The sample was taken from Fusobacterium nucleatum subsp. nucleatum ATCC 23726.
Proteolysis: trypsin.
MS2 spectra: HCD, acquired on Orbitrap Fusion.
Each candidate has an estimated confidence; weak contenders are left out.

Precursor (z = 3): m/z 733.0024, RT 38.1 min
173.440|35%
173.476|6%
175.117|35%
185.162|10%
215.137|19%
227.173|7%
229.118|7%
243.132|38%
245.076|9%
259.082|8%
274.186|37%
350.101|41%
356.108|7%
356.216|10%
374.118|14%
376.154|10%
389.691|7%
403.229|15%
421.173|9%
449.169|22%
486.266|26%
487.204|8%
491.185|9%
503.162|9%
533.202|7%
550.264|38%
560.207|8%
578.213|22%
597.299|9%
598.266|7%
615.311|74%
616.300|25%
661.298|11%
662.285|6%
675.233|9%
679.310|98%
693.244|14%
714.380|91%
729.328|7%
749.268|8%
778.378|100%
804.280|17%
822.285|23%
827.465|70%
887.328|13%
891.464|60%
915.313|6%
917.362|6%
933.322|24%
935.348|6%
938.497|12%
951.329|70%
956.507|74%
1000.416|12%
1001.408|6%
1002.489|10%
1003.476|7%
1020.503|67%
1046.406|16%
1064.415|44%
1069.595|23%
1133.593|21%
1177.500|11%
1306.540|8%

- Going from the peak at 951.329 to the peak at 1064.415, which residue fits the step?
  Peak-to-peak difference 113.086; matches leucine or isoleucine (L/I), residue mass 113.084.

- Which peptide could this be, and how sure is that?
  SDM[Oxidation]VEDEELLELVEM[Oxidation]EVR
Conf.: near certain, 99%

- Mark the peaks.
  175.117: y1, 229.118: internal-VE, 243.132: internal-EL, 245.076: internal-ED, 274.186: y2, 350.101: b3, 356.108: internal-EDE-H2O, 356.216: internal-ELL, 374.118: internal-EDE, 376.154: internal-M[Oxidation]VE, 389.691: y6^2+, 403.229: y3, 421.173: a4, 449.169: b4, 486.266: y4-CH4SO, 487.204: internal-DEEL, 491.185: internal-DM[Oxidation]VE, 503.162: internal-EDEE, 550.264: y4, 560.207: b5-H2O, 578.213: b5, 615.311: y5-CH4SO, 661.298: y5-H2O, 662.285: y5-NH3, 675.233: b6-H2O, 679.310: y5, 693.244: b6, 714.380: y6-CH4SO, 778.378: y6, 804.280: b7-H2O, 822.285: b7, 827.465: y7-CH4SO, 887.328: b8-CH4SO, 891.464: y7, 933.322: b8-H2O, 951.329: b8, 956.507: y8-CH4SO, 1000.416: b9-CH4SO, 1002.489: y8-H2O, 1003.476: y8-NH3, 1020.503: y8, 1046.406: b9-H2O, 1064.415: b9, 1069.595: y9-CH4SO, 1133.593: y9, 1177.500: b10, 1306.540: b11